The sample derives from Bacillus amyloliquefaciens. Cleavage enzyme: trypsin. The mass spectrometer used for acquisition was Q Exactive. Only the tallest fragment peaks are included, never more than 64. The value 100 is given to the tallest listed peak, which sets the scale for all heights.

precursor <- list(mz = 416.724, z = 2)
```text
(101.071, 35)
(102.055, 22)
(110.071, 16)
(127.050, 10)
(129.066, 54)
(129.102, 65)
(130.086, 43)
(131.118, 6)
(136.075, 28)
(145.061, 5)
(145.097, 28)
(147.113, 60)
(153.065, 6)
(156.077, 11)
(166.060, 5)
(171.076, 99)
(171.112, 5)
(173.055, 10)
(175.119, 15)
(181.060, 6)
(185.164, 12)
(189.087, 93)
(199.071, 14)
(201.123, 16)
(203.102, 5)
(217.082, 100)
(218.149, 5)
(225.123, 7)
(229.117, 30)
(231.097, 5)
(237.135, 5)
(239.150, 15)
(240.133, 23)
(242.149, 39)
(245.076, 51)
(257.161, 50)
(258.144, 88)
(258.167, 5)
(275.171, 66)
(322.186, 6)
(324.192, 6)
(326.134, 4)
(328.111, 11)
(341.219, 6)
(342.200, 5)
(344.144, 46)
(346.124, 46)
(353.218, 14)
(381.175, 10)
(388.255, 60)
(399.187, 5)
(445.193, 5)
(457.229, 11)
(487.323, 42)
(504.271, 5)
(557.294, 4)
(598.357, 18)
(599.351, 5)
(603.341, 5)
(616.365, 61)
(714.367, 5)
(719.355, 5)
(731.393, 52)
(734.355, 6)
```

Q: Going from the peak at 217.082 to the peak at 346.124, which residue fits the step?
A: Gap 129.042: glutamate (E), residue mass 129.043.

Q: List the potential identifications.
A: TDEVIQK
Probability correct: 99%

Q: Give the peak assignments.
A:
Imm-Q: 101.071
Imm-E: 102.055
y_1-H2O: 129.102
y_1-NH3: 130.086
y_1: 147.113
a_2: 189.087
b_2-H2O: 199.071
int EV-CO: 201.123
b_2: 217.082
int EV: 229.117
int IQ: 242.149
int DE: 245.076
y_2-H2O: 257.161
y_2-NH3: 258.144
y_2: 275.171
int EVI-H2O: 324.192
int DEV-H2O: 326.134
b_3-H2O: 328.111
int VIQ: 341.219
int EVI: 342.200
int DEV: 344.144
b_3: 346.124
y_3: 388.255
b_4: 445.193
int DEVI: 457.229
y_4: 487.323
y_5-H2O: 598.357
y_5: 616.365
y_6-NH3: 714.367
y_6: 731.393

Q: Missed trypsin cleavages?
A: Missed cleavages: none.

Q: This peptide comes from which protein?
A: Dihydrolipoamide acetyltransferase component of pyruvate dehydrogenase complex (BKP66_02165, A0AAP7TCG6), residues 295 to 301 (shared; other genes: 1).